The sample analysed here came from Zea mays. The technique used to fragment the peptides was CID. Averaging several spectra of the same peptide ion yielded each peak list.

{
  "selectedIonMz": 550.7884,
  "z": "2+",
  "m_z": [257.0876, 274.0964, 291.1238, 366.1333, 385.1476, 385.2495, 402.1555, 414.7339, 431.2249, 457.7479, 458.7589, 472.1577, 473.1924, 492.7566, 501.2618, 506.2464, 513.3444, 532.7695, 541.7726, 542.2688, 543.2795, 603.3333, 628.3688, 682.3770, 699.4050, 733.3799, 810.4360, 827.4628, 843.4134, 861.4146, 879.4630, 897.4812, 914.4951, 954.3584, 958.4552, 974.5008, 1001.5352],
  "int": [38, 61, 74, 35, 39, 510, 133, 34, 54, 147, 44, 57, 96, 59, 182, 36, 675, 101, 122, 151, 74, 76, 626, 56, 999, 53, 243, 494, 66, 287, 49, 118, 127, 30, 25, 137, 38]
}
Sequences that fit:
- [Acetyl]-GSSQADKPLR (prob. 99%)
Modified residues: acetylation on the N-terminus | Formula: C45H77N15O17 | Theoretical neutral mass: 1099.5622 Da | Share of listed intensity explained: 77% | Bonds covered: 7 of 9 | Order not fixed by the main ion series: P8-R10
Annotated peaks:
mz,ion
274.0964,b3
385.2495,y3
402.1555,b4
457.7479,y8(2+)
473.1924,b5
492.7566,y9-NH3(2+)
501.2618,y9(2+)
513.3444,y4
541.7726,parent-H2O(2+)
542.2688,parent-NH3(2+)
628.3688,y5
682.3770,y6-NH3
699.4050,y6
810.4360,y7-NH3
827.4628,y7
914.4951,y8
1001.5352,y9